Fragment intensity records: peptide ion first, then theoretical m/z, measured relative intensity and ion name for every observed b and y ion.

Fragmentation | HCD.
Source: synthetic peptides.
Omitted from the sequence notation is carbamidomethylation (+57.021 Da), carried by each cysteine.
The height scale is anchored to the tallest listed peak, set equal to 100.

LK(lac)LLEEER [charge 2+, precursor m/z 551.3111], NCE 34
    175.119;19 "y1"
    304.162;12 "y2"
    314.207;31 "b2"
    427.292;9 "b3"
    433.204;7 "y3"
    494.769;3 "y7^2"
    562.247;15 "y4"
    675.331;40 "y5"
    788.415;100 "y6"
    988.531;19 "y7"

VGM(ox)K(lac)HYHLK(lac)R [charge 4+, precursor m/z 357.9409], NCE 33
    157.097;2 "b2"
    175.119;74 "y1"
    244.663;4 "y3^2"
    309.172;7 "y6^3"
    313.193;42 "y4^2"
    321.157;10 "b5^2"
    375.235;52 "y2"
    375.877;9 "y7^3"
    394.724;23 "y5^2"
    463.254;60 "y6^2"
    488.319;100 "y3"
    504.249;3 "b4"
    563.312;39 "y7^2"
    625.378;80 "y4"
    641.308;4 "b5"
    788.441;82 "y5"
    925.500;10 "y6"

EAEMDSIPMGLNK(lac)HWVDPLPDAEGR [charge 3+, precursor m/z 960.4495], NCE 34
    175.119;31 "y1"
    201.087;18 "b2"
    232.140;13 "y2"
    330.130;12 "b3"
    432.220;25 "y4"
    644.300;15 "y6"
    696.339;6 "y12^2"
    854.437;100 "y8"
    938.471;6 "y16^2"
    969.464;13 "y9"
    1052.518;36 "y18^2"
    1068.532;9 "y10"
    1254.611;21 "y11"
    1391.670;15 "y12"
    1591.786;7 "y13"

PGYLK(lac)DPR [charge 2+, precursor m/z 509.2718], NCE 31
    155.081;10 "b2"
    175.119;10 "y1"
    272.172;100 "y2"
    318.145;13 "b3"
    387.199;1 "y3"
    431.229;4 "b4"
    432.235;2 "y6^2"
    587.315;4 "y4"
    631.345;3 "b5"
    700.399;4 "y5"
    746.372;20 "b6"
    843.425;1 "b7"
    863.462;4 "y6"
    920.484;9 "y7"

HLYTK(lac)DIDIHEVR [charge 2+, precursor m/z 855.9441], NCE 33
    175.119;19 "y1"
    251.150;100 "b2"
    274.187;18 "y2"
    403.230;3 "y3"
    414.214;13 "b3"
    515.261;2 "b4"
    540.289;10 "y4"
    598.817;2 "y9^2"
    653.373;41 "y5"
    715.377;3 "b5"
    730.873;3 "y11^2"
    768.400;11 "y6"
    787.415;3 "y12^2"
    830.404;6 "b6"
    881.484;25 "y7"
    943.488;3 "b7"
    996.511;20 "y8"
    1058.515;7 "b8"
    1171.599;4 "b9"
    1196.627;18 "y9"
    1297.675;42 "y10"
    1437.701;3 "b11"
    1460.738;83 "y11"
    1573.822;15 "y12"

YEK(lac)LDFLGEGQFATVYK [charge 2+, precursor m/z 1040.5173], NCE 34
    147.113;35 "y1"
    293.113;23 "b2"
    310.176;31 "y2"
    409.245;23 "y3"
    493.229;100 "b3"
    510.292;18 "y4"
    581.329;16 "y5"
    728.398;27 "y6"
    868.409;27 "b6"
    913.478;30 "y8"
    1099.542;71 "y10"
    1212.626;40 "y11"
    1359.694;17 "y12"
    1474.721;27 "y13"

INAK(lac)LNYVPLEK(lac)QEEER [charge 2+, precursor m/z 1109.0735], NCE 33
    175.119;56 "y1"
    228.134;18 "b2"
    299.171;10 "b3"
    304.162;5 "y2"
    499.287;11 "b4"
    612.372;7 "b5"
    690.305;7 "y5"
    889.478;20 "b7"
    1019.464;7 "y7"
    1229.601;100 "y9"
    1328.669;26 "y10"
    1491.733;9 "y11"
    1605.776;19 "y12"
    1718.859;15 "y13"

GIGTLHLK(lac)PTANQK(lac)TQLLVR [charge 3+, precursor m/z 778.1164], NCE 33
    171.113;13 "b2"
    175.119;35 "y1"
    228.134;16 "b3"
    274.187;19 "y2"
    329.182;3 "b4"
    387.271;19 "y3"
    446.766;3 "b8^2"
    500.355;19 "y4"
    579.325;9 "b6"
    628.414;29 "y5"
    692.409;16 "b7"
    702.386;3 "b13^2"
    720.912;3 "y12^2"
    729.462;100 "y6"
    802.444;6 "b14^2"
    892.525;65 "b8"
    929.578;54 "y7"
    1057.636;19 "y8"
    1090.625;7 "b10"
    1161.663;13 "b11"
    1171.679;26 "y9"
    1242.716;10 "y10"
    1275.706;6 "b12"
    1403.764;16 "b13"
    1440.817;8 "y12"